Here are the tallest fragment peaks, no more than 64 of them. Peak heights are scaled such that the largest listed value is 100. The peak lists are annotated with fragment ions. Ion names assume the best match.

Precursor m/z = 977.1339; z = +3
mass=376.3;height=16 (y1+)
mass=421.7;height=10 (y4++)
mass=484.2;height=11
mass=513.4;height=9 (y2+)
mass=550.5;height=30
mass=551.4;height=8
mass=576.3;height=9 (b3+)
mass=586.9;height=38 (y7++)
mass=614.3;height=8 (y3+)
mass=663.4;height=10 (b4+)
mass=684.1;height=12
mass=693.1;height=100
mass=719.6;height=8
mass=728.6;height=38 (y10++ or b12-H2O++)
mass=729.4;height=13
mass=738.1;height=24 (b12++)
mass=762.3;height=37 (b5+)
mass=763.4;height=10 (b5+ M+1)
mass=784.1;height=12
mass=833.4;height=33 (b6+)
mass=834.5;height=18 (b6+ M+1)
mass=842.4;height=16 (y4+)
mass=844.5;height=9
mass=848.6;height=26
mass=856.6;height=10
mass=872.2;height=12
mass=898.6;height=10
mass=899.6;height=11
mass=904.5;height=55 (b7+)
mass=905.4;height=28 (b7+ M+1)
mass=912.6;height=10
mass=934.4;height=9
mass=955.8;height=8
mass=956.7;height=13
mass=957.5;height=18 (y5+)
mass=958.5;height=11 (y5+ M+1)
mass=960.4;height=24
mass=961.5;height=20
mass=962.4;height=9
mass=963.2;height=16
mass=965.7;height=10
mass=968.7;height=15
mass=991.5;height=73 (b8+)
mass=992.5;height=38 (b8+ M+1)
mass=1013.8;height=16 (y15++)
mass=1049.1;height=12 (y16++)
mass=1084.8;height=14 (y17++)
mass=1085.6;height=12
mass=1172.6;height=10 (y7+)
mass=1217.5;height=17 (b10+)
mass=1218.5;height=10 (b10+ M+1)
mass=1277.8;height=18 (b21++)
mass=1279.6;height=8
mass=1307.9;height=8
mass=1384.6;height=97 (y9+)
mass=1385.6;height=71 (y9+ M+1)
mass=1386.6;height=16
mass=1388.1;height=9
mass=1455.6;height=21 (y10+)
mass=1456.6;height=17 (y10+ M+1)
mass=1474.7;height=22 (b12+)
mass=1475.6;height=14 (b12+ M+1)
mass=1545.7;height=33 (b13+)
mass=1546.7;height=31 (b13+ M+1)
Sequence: (+229.16)-SMQSVAASPEQEAPDSQDC(+125.05)THK(+229.16) - very high
Mods: a TMT 6/10/11-plex tag on the N-terminus, N-ethylmaleimide on C19 and a TMT 6/10/11-plex tag on K22
Chemical formula: C115[13C]8H195N31[15N]2O45S2
Explained intensity: 66%
Protein's organism: Mus musculus

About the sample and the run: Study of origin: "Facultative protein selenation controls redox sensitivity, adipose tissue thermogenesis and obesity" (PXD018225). Organism(s): Mus musculus. Peptides were generated by digestion with trypsin. Fragmentation: CID; instrument: LTQ Orbitrap Velos. Fragment tolerance: 0.5 m/z.